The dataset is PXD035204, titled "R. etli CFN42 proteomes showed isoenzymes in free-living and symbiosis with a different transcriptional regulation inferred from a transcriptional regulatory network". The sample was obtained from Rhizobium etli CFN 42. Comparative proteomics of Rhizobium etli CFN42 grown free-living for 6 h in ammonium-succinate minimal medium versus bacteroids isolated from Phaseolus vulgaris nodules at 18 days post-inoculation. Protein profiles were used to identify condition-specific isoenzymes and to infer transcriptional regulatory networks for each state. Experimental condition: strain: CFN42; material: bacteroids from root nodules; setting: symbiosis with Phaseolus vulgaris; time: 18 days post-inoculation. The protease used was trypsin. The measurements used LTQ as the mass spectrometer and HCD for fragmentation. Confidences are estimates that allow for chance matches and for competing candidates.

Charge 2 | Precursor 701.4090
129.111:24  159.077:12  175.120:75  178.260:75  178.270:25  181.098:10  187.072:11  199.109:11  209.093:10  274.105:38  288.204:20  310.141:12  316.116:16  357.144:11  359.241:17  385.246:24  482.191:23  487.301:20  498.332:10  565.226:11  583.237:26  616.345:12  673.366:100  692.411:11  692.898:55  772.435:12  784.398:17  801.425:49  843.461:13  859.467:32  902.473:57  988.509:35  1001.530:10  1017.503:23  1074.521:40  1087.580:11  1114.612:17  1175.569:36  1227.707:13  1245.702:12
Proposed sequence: RILTETEASLIR - 0.90
Modified residues: none
Chemical formula: C60H108N18O20
Precursor mass error: +3.4 ppm
Matched intensity: 24%
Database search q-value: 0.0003
Residues whose order the peaks leave open: I2-E7, A8-S9
Assignments: 175.120 [y1] | 692.898 [p-17^2] | 385.246 [int. ASLI] | 288.204 [y2] | 1114.612 [b10] | 1227.707 [b11] | 843.461 [b7] | 1245.702 [y11] | 692.411 [p-18^2] | 1001.530 [b9]